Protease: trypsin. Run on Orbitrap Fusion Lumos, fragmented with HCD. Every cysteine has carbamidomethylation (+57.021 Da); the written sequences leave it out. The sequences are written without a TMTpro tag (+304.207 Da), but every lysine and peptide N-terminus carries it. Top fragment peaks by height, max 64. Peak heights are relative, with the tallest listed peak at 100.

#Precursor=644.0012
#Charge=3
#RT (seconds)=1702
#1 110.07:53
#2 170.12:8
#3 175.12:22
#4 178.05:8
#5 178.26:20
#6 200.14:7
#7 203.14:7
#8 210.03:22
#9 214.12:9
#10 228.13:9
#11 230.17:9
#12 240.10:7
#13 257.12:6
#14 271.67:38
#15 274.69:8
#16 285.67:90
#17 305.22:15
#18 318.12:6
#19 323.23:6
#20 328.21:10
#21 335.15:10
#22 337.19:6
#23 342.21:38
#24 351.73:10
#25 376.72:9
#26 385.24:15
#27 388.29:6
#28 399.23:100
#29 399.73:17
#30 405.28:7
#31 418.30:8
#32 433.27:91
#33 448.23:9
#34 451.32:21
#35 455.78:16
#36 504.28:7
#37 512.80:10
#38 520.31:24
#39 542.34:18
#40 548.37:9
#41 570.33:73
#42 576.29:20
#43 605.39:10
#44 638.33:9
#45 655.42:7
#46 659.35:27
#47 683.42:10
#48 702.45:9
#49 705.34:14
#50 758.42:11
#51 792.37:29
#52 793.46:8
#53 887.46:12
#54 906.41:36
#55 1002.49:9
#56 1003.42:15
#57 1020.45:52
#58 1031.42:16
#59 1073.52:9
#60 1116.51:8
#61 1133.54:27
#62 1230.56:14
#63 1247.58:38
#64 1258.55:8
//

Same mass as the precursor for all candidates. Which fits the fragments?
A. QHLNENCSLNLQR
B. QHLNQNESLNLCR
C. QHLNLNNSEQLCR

C, sequence QHLNLNNSEQLCR.

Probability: 99%
Peak labels:
  110.07 immonium H
  175.12 y1+
  200.14 int LN-CO
  228.13 int LN
  285.67 b2++
  305.22 whole tag
  318.12 y2-NH3+
  335.15 y2+
  342.21 b3++
  399.23 b4++
  405.28 a1+
  433.27 b1+
  448.23 y3+
  455.78 b5++
  504.28 b6-NH3++
  512.80 b6++
  542.34 a2+
  570.33 b2+
  576.29 y4+
  638.33 p-NH3+++
  655.42 a3+
  683.42 b3+
  705.34 y5+
  792.37 y6+
  906.41 y7+
  1003.42 y8-NH3+
  1020.45 y8+
  1116.51 y9-NH3+
  1133.54 y9+
  1230.56 y10-NH3+
  1247.58 y10+